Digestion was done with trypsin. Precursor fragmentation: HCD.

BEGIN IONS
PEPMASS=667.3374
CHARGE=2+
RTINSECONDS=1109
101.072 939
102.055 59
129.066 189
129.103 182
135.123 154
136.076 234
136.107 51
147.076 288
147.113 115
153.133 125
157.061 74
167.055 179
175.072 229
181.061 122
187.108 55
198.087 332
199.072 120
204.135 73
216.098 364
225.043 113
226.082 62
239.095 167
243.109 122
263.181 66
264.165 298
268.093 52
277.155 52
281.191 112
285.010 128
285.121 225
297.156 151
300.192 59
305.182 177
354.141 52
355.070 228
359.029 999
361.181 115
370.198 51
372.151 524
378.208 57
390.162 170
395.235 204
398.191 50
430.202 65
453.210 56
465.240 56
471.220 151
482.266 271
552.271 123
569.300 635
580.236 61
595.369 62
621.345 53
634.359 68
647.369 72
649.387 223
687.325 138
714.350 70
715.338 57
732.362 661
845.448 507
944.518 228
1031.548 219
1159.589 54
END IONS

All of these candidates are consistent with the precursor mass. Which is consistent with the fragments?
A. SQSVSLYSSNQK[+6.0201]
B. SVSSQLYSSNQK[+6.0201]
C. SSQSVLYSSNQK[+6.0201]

C.

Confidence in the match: 99%
Labelled peaks: 101.072 Imm-Q | 135.123 y1-H2O | 136.076 Imm-Y | 136.107 y1-NH3 | 147.076 a2 | 153.133 y1 | 157.061 b2-H2O | 175.072 b2 | 187.108 int SV | 198.087 int SQ-H2O | 216.098 int SQ | 243.109 int NQ | 263.181 y2-H2O | 264.165 y2-NH3 | 277.155 int LY | 281.191 y2 | 285.121 b3-H2O | 300.192 int SVL | 372.151 b4-H2O | 378.208 y3-NH3 | 390.162 b4 | 395.235 y3 | 465.240 y4-NH3 | 471.220 b5-H2O | 482.266 y4 | 552.271 y5-NH3 | 569.300 y5 | 714.350 y6-H2O | 715.338 y6-NH3 | 732.362 y6 | 845.448 y7 | 944.518 y8 | 1031.548 y9